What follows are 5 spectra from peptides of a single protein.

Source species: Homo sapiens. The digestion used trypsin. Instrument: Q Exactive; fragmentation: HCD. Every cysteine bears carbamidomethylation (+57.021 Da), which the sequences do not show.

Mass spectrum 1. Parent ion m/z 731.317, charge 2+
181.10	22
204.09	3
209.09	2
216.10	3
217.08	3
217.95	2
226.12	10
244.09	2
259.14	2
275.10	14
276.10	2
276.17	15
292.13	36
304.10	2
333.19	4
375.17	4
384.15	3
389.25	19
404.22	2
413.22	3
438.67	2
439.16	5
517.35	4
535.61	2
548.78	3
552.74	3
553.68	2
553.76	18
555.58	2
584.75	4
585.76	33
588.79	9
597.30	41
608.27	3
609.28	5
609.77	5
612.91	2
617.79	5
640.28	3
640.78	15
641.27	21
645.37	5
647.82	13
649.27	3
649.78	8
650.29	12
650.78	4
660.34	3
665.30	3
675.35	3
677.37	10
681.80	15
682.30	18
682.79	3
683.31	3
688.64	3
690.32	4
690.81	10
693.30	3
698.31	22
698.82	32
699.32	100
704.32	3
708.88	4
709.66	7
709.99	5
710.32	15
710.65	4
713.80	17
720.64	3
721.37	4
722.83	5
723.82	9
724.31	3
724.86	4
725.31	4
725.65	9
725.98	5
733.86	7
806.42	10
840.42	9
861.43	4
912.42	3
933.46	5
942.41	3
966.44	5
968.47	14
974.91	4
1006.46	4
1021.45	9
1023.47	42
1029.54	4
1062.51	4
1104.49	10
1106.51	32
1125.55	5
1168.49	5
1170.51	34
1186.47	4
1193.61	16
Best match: YQM[Oxidation]GCECKITR
Probability: 99%
Peak annotations: y2-NH3+ 259.14, b2-NH3+ 275.10, y2+ 276.17, b2+ 292.13, b3-CH4SO+ 375.17, y3+ 389.25, b3+ 439.16, y4+ 517.35, y9-CH4SO++ 553.76, y9++ 585.76, y10-CH4SO++ 617.79, y10-H2O++ 640.78, y10-NH3++ 641.27, y10++ 649.78, y10++ isotope 650.29, y5+ 677.37, precursor-CH4SO++ 699.32, y6+ 806.42, y7+ 966.44, y8-NH3+ 1006.46, y8+ 1023.47, y9-CH4SO+ 1106.51, y9+ 1170.51, b9+ 1186.47

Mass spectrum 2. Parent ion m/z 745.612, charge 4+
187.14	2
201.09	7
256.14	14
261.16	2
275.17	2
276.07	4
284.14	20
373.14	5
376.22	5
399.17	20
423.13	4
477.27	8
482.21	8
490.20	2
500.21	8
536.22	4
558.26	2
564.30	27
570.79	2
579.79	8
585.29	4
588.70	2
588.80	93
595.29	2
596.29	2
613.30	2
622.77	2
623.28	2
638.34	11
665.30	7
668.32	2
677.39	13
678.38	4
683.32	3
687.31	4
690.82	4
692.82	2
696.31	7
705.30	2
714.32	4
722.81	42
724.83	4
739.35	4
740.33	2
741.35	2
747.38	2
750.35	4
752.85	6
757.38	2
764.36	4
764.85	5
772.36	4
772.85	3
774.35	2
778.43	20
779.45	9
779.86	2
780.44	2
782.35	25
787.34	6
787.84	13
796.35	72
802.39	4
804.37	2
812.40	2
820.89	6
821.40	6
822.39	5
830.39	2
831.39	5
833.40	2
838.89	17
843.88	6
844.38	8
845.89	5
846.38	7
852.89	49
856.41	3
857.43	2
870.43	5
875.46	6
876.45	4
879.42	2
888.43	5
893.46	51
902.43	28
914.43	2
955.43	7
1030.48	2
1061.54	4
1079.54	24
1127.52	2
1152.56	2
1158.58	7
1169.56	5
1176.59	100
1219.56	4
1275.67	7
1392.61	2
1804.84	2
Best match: AEGDGKM[Oxidation]HITLCDFIVPWDTLSTTQK
Probability: 99%
Peak annotations: b2+ 201.09, PW-CO internal 256.14, FI internal 261.16, y2+ 275.17, CD internal 276.07, PW internal 284.14, b4+ 373.14, y3+ 376.22, PWD internal 399.17, CDF internal 423.13, y4+ 477.27, b13+++ 482.21, TLCD internal 490.20, PWDT internal 500.21, LCDF internal 536.22, b6+ 558.26, y5+ 564.30, y10-H2O++ 579.79, b11++ 585.29, y10++ 588.80, PWDTL internal 613.30, y11++ 638.34, b12++ 665.30, y6+ 677.39, b7+ 705.30, b13++ 722.81, precursor-NH3++++ 741.35, y7+ 778.43, b14-H2O++ 787.34, b14-NH3++ 787.84, b14++ 796.35, b15-H2O++ 843.88, b15-NH3++ 844.38, b15++ 852.89, y8-H2O+ 875.46, y8-NH3+ 876.45, y8+ 893.46, b16++ 902.43, b9+ 955.43, y9-H2O+ 1061.54, y9+ 1079.54, y10-H2O+ 1158.58, b11+ 1169.56, y10+ 1176.59, y11+ 1275.67

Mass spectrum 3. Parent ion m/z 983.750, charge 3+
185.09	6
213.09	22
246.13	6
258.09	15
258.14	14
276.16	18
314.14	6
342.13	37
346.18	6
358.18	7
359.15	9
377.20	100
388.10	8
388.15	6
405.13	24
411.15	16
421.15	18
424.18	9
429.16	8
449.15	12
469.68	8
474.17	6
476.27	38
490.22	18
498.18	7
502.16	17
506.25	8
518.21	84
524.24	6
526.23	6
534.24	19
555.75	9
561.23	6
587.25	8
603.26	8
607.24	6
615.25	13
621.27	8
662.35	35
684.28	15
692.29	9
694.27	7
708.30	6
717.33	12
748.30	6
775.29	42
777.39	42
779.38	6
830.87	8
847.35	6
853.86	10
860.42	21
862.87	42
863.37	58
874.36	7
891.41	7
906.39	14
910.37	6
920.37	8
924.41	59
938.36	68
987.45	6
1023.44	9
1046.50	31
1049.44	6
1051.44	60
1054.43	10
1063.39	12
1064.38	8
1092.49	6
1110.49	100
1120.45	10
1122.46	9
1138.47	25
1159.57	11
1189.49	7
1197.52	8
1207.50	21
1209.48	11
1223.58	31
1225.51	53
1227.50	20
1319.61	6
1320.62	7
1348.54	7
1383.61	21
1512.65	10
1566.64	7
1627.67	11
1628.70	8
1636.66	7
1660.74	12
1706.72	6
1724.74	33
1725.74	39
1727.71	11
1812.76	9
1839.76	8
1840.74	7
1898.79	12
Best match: CPM[Oxidation]IPCYISSPDECLWM[Oxidation]DWVTEK
Probability: 98%
Peak annotations: SP internal 185.09, PD internal 213.09, b2+ 258.09, y2-H2O+ 258.14, y2+ 276.16, PDE internal 342.13, PM[Oxidation]I internal 358.18, y3+ 377.20, b3+ 405.13, PCY internal 421.15, SPDE internal 429.16, WM[Oxidation]D internal 449.15, y4+ 476.27, a4+ 490.22, PDEC internal 502.16, b4+ 518.21, IPCY internal 534.24, y8++ 555.75, CLWM[Oxidation] internal 607.24, PDECL internal 615.25, PCYIS internal 621.27, y5+ 662.35, PCYISS internal 708.30, b6+ 775.29, y13-CH4SO++ 830.87, y13-H2O++ 853.86, y7-CH4SO+ 860.42, y13++ 862.87, y13++ isotope 863.37, b7-CH4SO+ 874.36, y14++ 906.39, y7+ 924.41, b7+ 938.36, b8-CH4SO+ 987.45, a8+ 1023.44, y8-CH4SO+ 1046.50, b8+ 1051.44, y8-H2O+ 1092.49, y8+ 1110.49, b9-H2O+ 1120.45, b9+ 1138.47, a10+ 1197.52, b10-H2O+ 1207.50, y9+ 1223.58, b10+ 1225.51, y10-CH4SO+ 1319.61, y10-CH4SO+ isotope 1320.62, y10+ 1383.61, y11+ 1512.65, b13+ 1566.64, y12+ 1627.67, y13-CH4SO+ 1660.74, y13-H2O+ 1706.72, y13+ 1724.74, y13+ isotope 1725.74, b15+ 1839.76, y15+ 1898.79

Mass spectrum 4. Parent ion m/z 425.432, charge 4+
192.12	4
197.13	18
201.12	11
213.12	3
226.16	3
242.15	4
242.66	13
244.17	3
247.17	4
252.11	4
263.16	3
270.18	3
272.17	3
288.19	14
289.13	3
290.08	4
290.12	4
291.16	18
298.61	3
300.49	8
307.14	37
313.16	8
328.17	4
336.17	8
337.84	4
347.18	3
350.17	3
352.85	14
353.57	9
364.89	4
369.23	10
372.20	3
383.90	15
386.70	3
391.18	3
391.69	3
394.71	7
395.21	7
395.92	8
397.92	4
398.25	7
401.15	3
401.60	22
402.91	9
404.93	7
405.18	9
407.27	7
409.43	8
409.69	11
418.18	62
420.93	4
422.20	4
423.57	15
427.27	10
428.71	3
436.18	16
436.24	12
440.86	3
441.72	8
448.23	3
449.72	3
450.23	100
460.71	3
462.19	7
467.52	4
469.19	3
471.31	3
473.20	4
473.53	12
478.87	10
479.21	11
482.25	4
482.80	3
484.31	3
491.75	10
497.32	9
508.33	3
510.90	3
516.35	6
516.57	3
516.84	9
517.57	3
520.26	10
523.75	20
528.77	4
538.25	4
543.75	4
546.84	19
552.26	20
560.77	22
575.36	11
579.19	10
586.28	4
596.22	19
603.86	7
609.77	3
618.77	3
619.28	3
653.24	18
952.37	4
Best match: SLNHRYQM[Oxidation]GCECK
Probability: 90%
Peak annotations: b2+ 201.12, y2-H2O+ 289.13, y2-NH3+ 290.12, y4++ 298.61, b7+++ 300.49, y2+ 307.14, precursor-CH4SO++++ 409.43, precursor-CH4SO++++ isotope 409.69, y3-H2O+ 418.18, precursor-H2O++++ 420.93, b7-NH3++ 441.72, RYQ internal 448.23, b7++ 450.23, y10+++ 462.19, b8++ 523.75, b9-NH3++ 543.75, b9++ 552.26, y4-NH3+ 579.19, y4+ 596.22, y5+ 653.24

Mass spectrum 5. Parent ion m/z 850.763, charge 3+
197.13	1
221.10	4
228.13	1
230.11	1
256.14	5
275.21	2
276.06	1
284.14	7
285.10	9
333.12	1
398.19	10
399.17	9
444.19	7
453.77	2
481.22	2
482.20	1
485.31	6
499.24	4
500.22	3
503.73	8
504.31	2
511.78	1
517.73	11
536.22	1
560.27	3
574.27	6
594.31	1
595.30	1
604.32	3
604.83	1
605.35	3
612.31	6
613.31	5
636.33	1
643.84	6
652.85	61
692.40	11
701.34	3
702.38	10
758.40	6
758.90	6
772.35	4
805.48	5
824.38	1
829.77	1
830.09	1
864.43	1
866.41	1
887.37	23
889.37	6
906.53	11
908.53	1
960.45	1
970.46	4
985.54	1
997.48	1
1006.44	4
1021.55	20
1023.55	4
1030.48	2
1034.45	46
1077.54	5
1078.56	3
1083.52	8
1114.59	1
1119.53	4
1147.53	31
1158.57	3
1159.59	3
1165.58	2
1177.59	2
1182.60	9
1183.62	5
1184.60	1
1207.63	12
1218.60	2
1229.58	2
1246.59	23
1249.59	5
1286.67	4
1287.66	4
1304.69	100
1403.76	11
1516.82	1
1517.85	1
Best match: M[Oxidation]HITLCDFIVPWDTLSTTQKK
Probability: 99%
Peak annotations: VP internal 197.13, b2-CH4SO+ 221.10, TQ internal 230.11, PW-CO internal 256.14, y2+ 275.21, CD internal 276.06, PW internal 284.14, b2+ 285.10, b3+ 398.19, PWD internal 399.17, b7++ 444.19, y8++ 453.77, b4-H2O+ 481.22, b4+ 499.24, y4+ 504.31, b8++ 517.73, LCDF internal 536.22, b9++ 574.27, b5-H2O+ 594.31, y10++ 604.32, b5+ 612.31, y11-H2O++ 643.84, y11++ 652.85, y6+ 692.40, y12++ 702.38, b6+ 772.35, y7+ 805.48, b7+ 887.37, y8+ 906.53, y9+ 1021.55, b8+ 1034.45, a9+ 1119.53, b9+ 1147.53, b10-CH4SO+ 1182.60, y10+ 1207.63, a10+ 1218.60, b10+ 1246.59, y11-H2O+ 1286.67, y11-NH3+ 1287.66, y11+ 1304.69, y12+ 1403.76, y13+ 1516.82

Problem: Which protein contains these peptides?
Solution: Metalloproteinase inhibitor 2 (TIMP2, P16035).

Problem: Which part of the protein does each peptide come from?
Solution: AEGDGKMHITLCDFIVPWDTLSTTQK (116-141), MHITLCDFIVPWDTLSTTQKK (122-142), SLNHRYQMGCECK (143-155), YQMGCECKITR (148-158), CPMIPCYISSPDECLWMDWVTEK (159-181).

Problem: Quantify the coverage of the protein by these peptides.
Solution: 66 of 220 residues; coverage 30%.